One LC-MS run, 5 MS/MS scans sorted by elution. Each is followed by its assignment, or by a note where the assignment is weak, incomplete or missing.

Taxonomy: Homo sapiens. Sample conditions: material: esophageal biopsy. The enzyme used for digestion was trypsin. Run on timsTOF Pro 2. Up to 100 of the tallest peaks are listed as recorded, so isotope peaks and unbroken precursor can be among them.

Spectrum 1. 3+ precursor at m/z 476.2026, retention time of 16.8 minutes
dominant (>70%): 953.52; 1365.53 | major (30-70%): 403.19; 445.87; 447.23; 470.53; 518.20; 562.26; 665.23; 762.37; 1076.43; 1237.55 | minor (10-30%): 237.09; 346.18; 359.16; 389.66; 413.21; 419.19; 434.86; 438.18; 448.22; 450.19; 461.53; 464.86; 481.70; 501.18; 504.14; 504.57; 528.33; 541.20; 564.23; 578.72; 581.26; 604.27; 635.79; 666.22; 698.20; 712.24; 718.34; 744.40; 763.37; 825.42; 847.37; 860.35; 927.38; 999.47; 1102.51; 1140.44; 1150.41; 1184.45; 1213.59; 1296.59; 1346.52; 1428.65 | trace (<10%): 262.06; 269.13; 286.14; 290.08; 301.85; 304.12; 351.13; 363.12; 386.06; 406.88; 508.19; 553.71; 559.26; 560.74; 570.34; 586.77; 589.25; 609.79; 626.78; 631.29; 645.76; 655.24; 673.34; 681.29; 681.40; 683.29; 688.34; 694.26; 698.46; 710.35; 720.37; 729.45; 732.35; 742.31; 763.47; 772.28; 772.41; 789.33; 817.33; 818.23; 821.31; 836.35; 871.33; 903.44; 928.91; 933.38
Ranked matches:
  ELNHM(ox)LSDTGNR with an aluminium ion in place of three protons (+23.958 Da) (unlocalised) (confidence 0.90)
Annotated peaks: y3 +GNR = 346.18, y4 +T = 447.23, y5 +D = 562.26, y7 +LS = 762.37, b4 = 518.20, b5 +M(ox) = 665.23, b6²⁺ +L = 389.66, b9²⁺ +SDT = 541.20, y6-H2O = 631.29, b3-H2O = 363.12, precursor-NH3³⁺ = 470.53, y7 13C = 763.37

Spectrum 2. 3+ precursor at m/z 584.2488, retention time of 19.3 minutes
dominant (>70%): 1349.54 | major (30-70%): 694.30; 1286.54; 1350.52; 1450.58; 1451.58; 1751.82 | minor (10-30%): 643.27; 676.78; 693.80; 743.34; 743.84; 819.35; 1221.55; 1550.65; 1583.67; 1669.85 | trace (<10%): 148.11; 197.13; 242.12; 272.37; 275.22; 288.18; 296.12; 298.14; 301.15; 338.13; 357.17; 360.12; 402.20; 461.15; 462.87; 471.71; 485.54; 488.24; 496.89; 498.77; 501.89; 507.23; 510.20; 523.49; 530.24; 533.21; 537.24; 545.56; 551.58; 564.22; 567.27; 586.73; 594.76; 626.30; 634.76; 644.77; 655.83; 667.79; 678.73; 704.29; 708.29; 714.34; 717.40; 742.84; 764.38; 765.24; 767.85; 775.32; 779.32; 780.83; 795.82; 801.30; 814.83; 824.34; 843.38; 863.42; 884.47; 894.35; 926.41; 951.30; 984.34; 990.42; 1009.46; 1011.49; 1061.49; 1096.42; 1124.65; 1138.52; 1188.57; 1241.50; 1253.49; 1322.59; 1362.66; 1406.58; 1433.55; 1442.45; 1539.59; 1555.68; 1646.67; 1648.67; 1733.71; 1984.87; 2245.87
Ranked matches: none found

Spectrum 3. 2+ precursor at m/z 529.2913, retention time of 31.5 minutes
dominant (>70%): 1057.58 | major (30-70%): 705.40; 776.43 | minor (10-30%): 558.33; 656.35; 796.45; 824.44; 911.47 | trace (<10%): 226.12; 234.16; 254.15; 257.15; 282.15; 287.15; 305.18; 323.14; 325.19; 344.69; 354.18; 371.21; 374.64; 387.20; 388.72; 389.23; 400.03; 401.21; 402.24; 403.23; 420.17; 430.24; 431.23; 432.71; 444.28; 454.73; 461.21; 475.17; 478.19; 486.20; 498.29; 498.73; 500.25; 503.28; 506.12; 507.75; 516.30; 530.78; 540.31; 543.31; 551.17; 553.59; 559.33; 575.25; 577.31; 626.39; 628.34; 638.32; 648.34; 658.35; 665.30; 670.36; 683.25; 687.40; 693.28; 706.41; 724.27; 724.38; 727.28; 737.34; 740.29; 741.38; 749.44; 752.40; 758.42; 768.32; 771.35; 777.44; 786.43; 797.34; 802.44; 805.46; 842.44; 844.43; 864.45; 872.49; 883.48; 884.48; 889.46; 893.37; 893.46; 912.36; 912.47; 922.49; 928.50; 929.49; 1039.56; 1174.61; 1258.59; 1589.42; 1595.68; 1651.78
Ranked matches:
  (pyro)-EGIAFRPASK (confidence 0.70)
Annotated peaks: y3 +ASK = 305.18, y4 +P = 402.24, y5 +R = 558.33, y6 +F = 705.40, y7 +A = 776.43, y7²⁺ = 388.72, b3 +(pyro)-EGI = 282.15, b5 +AF = 500.25, b6 +R = 656.35, b8 +PA = 824.44, b9 +S = 911.47, y5-H2O = 540.31, y6-H2O = 687.40, y6-NH3²⁺ = 344.69, y7-H2O = 758.42, y8-NH3 = 872.49, b9-H2O = 893.46, a3 = 254.15, a8 = 796.45, a9 = 883.48, precursor = 1057.58, y6 13C = 706.41, y7 13C = 777.44, a9 13C = 884.48, b9 13C = 912.47

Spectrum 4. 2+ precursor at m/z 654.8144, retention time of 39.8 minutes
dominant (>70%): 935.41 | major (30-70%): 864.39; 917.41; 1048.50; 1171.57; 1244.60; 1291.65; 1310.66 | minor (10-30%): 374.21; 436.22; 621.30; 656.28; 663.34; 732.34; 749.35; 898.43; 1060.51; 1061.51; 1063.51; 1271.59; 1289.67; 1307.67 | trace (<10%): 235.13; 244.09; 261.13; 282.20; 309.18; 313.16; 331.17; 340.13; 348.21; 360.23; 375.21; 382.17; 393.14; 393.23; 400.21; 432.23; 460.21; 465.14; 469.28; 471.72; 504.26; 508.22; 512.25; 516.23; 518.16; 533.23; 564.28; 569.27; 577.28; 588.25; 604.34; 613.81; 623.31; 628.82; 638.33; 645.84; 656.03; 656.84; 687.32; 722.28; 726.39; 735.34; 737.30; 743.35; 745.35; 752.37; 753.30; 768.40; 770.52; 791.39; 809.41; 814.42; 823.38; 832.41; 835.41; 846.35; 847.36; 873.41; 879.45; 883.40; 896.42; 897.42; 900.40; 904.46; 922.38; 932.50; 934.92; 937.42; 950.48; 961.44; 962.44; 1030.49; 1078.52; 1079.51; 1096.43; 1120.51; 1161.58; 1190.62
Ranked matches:
  M(ox)LLADQGQSW(ox)K (confidence 0.75)
Annotated peaks: y3 +SW(ox)K = 436.22, y4 +Q = 564.28, y5 +G = 621.30, y6 +Q = 749.35, y7 +D = 864.39, y8 +A = 935.41, y9 +L = 1048.50, y10 +L = 1161.58, b3 +M(ox)LL = 374.21, b7 = 745.35, b8 +Q = 873.41, y6-NH3 = 732.34, y8-H2O = 917.41, y9-H2O = 1030.49, b8-CH4SO = 809.41, b3 13C = 375.21

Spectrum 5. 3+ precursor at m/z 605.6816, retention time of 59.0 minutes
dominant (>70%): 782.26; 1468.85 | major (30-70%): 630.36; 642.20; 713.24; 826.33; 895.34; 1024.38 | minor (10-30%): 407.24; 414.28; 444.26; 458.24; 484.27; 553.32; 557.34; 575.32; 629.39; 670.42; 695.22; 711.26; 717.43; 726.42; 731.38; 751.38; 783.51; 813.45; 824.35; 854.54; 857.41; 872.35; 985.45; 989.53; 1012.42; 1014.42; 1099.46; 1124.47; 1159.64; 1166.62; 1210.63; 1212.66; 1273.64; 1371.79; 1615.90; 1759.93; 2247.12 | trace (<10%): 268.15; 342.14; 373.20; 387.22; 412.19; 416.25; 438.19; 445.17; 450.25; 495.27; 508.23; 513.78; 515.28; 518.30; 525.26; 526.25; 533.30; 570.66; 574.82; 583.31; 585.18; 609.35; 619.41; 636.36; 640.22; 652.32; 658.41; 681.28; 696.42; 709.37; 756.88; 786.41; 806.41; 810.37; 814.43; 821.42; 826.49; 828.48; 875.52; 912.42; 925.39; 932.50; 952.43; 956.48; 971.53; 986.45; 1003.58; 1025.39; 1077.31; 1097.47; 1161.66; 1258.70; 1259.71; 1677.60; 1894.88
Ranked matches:
  AKM(ox)PIVGLGTW(ox)KSPLGK (confidence 0.35)
Annotated peaks: y6 = 629.39, y8 +TW(ox) = 932.50, y9 +G = 989.53, y9²⁺ = 495.27, y11 +GL = 1159.64, y12 +V = 1258.70, y13 +I = 1371.79, y14 +P = 1468.85, y15 +M(ox) = 1615.90, b8 = 826.49, y5-NH3 = 484.27, y7-H2O = 813.45, y7-NH3 = 814.43, y9-H2O = 971.53, y14-NH3²⁺ = 726.42, y12 13C = 1259.71